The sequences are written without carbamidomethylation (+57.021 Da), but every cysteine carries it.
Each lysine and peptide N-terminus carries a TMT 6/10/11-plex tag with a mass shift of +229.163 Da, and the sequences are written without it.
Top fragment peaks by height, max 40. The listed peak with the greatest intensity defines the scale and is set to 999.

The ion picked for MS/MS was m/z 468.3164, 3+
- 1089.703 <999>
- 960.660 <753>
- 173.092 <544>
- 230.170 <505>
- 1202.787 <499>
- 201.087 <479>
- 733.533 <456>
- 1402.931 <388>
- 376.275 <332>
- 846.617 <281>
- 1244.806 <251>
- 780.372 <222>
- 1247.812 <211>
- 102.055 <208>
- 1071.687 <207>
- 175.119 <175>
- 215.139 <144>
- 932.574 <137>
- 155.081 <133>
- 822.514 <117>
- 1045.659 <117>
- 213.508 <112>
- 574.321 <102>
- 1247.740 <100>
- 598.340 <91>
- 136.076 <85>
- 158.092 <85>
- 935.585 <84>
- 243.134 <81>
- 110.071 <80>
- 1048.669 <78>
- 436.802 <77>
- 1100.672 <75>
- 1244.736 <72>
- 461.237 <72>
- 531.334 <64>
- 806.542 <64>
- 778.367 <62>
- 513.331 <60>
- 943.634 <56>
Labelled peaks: 230.170 [intact tag]; 1402.931 [precursor]; 376.275 [y(1)]
Candidates:
- NKIAAAK	30%
- NKLAAAK	30%
Precursor neutral mass: 1401.927 Da

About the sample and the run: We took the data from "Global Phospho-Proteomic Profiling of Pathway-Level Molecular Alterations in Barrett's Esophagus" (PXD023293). The sample derives from Homo sapiens. Protein cleavage by trypsin. The peptides were measured on Q Exactive HF-X. Fragment m/z values are singly charged equivalents where a charge could be assigned, and as recorded otherwise.